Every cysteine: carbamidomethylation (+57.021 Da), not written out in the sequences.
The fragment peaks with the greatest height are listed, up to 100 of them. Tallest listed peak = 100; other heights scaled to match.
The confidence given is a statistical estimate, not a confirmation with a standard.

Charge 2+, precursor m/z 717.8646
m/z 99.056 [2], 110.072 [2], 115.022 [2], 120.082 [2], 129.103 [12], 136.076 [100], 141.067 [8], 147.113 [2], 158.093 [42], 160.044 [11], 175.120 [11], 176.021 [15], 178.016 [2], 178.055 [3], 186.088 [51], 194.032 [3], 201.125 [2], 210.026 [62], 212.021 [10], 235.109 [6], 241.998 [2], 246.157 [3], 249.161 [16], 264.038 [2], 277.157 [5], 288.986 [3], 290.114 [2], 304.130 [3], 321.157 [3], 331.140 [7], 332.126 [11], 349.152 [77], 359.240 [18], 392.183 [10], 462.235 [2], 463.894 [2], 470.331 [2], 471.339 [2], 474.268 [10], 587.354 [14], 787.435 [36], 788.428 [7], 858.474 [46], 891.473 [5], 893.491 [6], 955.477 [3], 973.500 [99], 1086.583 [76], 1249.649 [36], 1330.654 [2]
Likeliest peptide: NAYLDAAELDIAR (prob. 0.99)
Modifications: none
Calculated monoisotopic mass: 1433.7151 Da
Mass error: -0.3 ppm
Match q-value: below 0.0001
Stretches of unproven order: N1-A2, A7-E8
Annotated peaks: Y immonium 136.076; a2 158.093; y1 175.120; b2 186.088; internal AY 235.109; y2 246.157; internal YL-CO 249.161; internal YL 277.157; a3 321.157; b3-H2O 331.140; b3-NH3 332.126; b3 349.152; y3 359.240; internal YLD 392.183; b4 462.235; y4 474.268; y5 587.354; y7 787.435; y8 858.474; y9 973.500; y10 1086.583; y11 1249.649

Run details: Protease used: trypsin. Mass spectrometer: Q Exactive.